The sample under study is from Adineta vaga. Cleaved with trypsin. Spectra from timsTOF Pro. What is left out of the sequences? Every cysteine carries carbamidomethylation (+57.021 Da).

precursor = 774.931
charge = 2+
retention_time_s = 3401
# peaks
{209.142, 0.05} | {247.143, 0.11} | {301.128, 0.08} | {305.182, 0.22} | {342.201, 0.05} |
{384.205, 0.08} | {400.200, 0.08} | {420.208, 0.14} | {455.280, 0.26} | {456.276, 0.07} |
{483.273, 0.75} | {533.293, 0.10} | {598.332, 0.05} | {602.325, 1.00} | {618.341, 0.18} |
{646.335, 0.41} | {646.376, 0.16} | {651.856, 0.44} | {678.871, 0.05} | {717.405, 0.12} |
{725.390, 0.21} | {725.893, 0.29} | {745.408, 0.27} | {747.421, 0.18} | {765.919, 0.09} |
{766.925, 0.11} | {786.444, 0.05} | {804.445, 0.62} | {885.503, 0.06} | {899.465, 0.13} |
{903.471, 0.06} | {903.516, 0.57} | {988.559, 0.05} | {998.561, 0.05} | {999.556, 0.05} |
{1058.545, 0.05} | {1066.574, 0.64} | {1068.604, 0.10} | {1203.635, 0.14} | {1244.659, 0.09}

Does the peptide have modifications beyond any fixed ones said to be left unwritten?
The answer is no.

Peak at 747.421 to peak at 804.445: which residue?
The step is 57.024; glycine (G) has residue mass 57.021 and matches it.

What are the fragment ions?
y11^2+: 602.325
b4: 483.273
y10: 1066.574
y8: 804.445
y9: 903.516
y12^2+: 651.856
b5: 646.335
y13^2+ M+1: 725.893
b6: 745.408
y3: 305.182
y13^2+: 725.390
a5: 618.341
y7: 747.421
y6: 646.376
y4: 420.208
y11: 1203.635
a6: 717.405
b2: 247.143
y5: 533.293
b11: 1244.659
prec-18^2+: 765.919
VHY internal: 400.200
HY internal: 301.128
FVH internal: 384.205
b8: 903.471
y9-18: 885.503
LLD internal: 342.201

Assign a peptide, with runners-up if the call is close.
VFVHYVGTLLDGTK - 0.99